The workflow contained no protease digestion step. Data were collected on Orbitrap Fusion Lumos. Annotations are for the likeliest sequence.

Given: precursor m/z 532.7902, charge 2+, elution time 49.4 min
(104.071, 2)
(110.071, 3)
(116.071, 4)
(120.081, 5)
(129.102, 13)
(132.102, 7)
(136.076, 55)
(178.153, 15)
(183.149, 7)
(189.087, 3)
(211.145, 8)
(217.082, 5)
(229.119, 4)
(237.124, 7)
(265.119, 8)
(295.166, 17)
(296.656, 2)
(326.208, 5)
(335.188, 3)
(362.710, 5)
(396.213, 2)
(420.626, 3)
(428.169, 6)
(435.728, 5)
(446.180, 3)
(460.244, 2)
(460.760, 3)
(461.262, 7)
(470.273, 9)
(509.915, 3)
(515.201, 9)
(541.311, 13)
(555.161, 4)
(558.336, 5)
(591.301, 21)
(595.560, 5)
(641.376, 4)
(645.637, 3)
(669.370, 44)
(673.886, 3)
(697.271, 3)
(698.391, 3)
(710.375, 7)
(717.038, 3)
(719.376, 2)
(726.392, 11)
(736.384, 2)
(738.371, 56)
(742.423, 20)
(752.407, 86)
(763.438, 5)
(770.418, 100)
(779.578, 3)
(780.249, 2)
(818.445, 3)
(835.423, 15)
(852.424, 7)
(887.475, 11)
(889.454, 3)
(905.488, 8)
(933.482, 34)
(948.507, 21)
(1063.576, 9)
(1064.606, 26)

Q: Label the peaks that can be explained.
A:
- 132.102: y1
- 136.076: immonium Y
- 237.124: internal TY-CO
- 265.119: internal TY
- 295.166: y2
- 335.188: b6++
- 396.213: y3
- 470.273: b4
- 541.311: b5
- 641.376: a6
- 669.370: b6
- 742.423: a7
- 752.407: b7-H2O
- 770.418: b7
- 905.488: a8
- 933.482: b8

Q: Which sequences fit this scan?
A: RLAEAQTYL
Probability: 99%
Competing matches: none close

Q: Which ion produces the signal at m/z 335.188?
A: The m/z 335.188 peak is b6++, meaning the first 6 residues (RLAEAQ), charge 2+.

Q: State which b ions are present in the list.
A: b4, b5, b6, b7 and b8.

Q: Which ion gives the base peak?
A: For m/z 770.418, the assignment is b7: the first 7 residues (RLAEAQT), charge 1+.